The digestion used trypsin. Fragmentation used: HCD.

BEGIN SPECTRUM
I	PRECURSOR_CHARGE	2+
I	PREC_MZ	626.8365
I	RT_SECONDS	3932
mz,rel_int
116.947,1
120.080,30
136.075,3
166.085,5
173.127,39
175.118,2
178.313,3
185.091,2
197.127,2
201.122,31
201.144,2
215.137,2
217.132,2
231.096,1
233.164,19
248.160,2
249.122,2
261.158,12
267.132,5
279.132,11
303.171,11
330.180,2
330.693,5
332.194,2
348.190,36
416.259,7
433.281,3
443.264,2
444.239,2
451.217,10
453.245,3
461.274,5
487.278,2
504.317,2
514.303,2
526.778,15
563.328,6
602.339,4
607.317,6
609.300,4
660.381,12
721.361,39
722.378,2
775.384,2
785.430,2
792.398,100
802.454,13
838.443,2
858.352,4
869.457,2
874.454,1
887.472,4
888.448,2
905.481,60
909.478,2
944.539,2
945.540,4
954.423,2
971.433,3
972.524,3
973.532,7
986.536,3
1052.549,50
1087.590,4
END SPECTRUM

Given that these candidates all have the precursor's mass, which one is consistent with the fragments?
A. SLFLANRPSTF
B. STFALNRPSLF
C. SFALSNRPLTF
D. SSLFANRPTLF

Result: A, SLFLANRPSTF.

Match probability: 0.99
Peak identities: [(166.085, "y1"), (267.132, "y2"), (451.217, "y4"), (607.317, "y5"), (721.361, "y6"), (792.398, "y7"), (905.481, "y8"), (453.245, "y8++"), (1052.549, "y9"), (526.778, "y9++"), (201.122, "b2"), (348.190, "b3"), (461.274, "b4"), (802.454, "b7"), (986.536, "b9"), (1087.590, "b10"), (249.122, "y2-H2O"), (887.472, "y8-H2O"), (888.448, "y8-NH3"), (444.239, "y8-H2O++"), (330.180, "b3-H2O"), (443.264, "b4-H2O"), (514.303, "b5-H2O"), (785.430, "b7-NH3"), (173.127, "a2"), (433.281, "a4"), (185.091, "internal-PS"), (233.164, "internal-LF-CO"), (261.158, "internal-LF"), (332.194, "internal-FLA"), (120.080, "imm. F")]